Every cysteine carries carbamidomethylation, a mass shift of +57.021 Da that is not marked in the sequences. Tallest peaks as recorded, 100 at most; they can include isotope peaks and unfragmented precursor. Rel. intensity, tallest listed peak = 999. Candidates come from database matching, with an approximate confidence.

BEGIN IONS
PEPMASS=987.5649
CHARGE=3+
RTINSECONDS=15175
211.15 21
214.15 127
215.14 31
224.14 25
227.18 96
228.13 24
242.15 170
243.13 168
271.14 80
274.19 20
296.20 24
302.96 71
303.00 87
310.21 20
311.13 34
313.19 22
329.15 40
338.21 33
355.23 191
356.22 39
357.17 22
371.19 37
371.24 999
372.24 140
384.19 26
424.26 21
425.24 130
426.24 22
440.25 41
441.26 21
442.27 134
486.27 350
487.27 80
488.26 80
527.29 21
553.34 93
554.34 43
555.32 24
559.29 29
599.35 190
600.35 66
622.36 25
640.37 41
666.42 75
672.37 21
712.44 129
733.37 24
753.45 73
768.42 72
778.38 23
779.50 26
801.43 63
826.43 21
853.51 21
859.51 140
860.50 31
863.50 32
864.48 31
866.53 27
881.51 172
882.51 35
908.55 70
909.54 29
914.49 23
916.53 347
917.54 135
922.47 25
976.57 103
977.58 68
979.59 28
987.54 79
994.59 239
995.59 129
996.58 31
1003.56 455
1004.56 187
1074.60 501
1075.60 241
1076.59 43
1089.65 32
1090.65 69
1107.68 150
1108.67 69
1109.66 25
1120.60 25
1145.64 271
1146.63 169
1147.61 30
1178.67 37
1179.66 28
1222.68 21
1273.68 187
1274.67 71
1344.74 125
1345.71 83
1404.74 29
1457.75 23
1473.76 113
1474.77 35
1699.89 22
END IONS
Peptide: (pyro)-QRQLLSPGTALILLEAQAASGFLLDPVR (confidence 90%)
Elemental formula: C134H222N36O39 | Theoretical neutral mass: 2959.6495 Da | Source protein: Plectin (PLEC, Q15149) | Organism: Homo sapiens | Precursor neutral mass: 2959.673 Da | Stretches of unproven order: Q1-L5, S6-L14, V27-R28
Fragment matches: 371.24 y3 | 1074.60 y10 | 1003.56 y9 | 486.27 y4 | 916.53 y8 | 1145.64 y11 | 1075.60 y10 isotope | 355.23 internal-QLL | 599.35 y5 | 1004.56 y9 isotope | 1273.68 y12 | 242.15 internal-QL | 1146.63 y11 isotope | 243.13 internal-LE | 859.51 y7 | 372.24 y3 isotope | 917.54 y8 isotope | 442.27 internal-QLLS | 712.44 y6 | 214.15 internal-QL-CO | 1344.74 y13 | 1473.76 y14 | 227.18 internal-LL | 553.34 internal-PGTALI | 271.14 internal-AQA | 487.27 y4 isotope | 1274.67 y12 isotope | 600.35 y5 isotope | 554.34 internal-PGTALI isotope | 440.25 internal-PGTAL | 329.15 internal-EAQ | 1474.77 y14 isotope | 311.13 internal-EAQ-H2O | 215.14 internal-LE-CO | 622.36 b5 | 441.26 internal-PGTAL isotope | 274.19 y2

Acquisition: Source species: Homo sapiens. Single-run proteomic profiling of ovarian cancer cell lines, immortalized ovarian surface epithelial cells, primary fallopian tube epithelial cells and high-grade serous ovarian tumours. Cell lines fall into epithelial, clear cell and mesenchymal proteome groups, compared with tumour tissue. Sample conditions: material: cell line; strain: OVKATE. Method used for fragmentation: HCD.